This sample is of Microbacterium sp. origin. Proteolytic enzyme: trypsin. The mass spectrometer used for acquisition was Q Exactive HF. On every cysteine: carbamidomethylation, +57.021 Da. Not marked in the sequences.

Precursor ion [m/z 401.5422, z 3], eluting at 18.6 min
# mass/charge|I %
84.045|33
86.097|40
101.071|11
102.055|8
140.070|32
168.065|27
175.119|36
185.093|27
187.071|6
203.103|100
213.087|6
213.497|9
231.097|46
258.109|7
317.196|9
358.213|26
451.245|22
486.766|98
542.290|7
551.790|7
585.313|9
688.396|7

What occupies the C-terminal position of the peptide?
Arginine (R).

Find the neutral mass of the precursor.
By the relation M = (m/z − 1.00728) × 3, M is 1201.605 Da.

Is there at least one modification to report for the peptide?
Negative.

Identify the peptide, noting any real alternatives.
TEAGEIREAAR (confidence 99%)

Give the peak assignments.
203.103  a2
486.766  y9^2
231.097  b2
86.097  imm(L/I)
175.119  y1
84.045  imm(E-H2O)
358.213  y6^2
451.245  y8^2
585.313  y5-NH3
317.196  y3
102.055  imm(E)
258.109  internal EAG
187.071  internal GE
213.087  b2-H2O

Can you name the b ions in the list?
b2.

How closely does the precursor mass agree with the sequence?
The theoretical m/z is 401.5423, which gives an error of -0.3 ppm.